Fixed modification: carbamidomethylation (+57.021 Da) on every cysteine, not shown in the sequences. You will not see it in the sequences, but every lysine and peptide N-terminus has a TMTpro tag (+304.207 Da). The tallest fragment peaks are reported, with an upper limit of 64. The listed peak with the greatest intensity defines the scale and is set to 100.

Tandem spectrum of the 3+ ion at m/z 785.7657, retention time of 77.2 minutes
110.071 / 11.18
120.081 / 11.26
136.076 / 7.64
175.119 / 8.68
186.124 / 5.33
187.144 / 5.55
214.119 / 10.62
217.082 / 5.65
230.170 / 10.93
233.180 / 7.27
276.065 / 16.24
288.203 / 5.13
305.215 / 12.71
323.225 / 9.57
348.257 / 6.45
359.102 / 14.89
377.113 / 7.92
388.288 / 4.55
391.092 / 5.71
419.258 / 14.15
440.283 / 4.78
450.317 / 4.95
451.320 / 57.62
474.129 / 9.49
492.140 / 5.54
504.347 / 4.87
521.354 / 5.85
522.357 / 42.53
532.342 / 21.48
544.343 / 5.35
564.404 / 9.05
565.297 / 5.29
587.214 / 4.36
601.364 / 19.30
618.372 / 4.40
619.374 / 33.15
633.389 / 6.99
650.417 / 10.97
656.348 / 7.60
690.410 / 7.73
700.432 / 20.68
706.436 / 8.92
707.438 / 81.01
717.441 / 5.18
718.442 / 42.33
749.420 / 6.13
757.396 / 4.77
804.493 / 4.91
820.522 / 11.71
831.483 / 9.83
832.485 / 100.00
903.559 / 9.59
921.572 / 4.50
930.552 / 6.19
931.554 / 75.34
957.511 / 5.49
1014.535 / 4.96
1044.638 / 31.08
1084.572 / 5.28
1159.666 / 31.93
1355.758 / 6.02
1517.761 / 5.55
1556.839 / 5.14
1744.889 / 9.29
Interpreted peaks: y1 +K = 451.320, y2 +A = 522.357, y3 +Q = 650.417, y4 +G = 707.438, y5 +I = 820.522, y6 +T = 921.572, b1 +N = 419.258, b2 +I = 532.342, b3 +S = 619.374, b4 +V = 718.442, b5 +N = 832.485, b6 +V = 931.554, b7 +L = 1044.638, b8 +D = 1159.666, y3-NH3 = 633.389, y4-NH3 = 690.410, y6-H2O = 903.559, b3-H2O = 601.364, b4-H2O = 700.432, b11-H2O = 1517.761, a2 = 504.347, a5 = 804.493, internal VN-CO = 186.124, internal VN = 214.119, internal DT = 217.082, internal DC = 276.065, internal CDT-H2O = 359.102, internal CDT = 377.113, internal DCD = 391.092, internal DCDT = 492.140, intact tag = 305.215
Matches: {"NISVNVLDCDTIGQAK": "very high"}
Modifications: only the fixed ones; Calculated mass: 2354.2761 Da; Share of listed intensity explained: 76%; Bonds covered: 14 of 15; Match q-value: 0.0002; Species: Rattus norvegicus

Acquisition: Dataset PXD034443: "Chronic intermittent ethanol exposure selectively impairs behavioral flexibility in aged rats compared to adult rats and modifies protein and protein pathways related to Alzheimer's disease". The analysed material came from Rattus norvegicus. The sample: material: hippocampus; time: aged (70 weeks old at start); tmt mix: ethanol gavage and water gavage rats; fraction: 4. The proteins underwent trypsin digestion. Instrument = Q Exactive HF.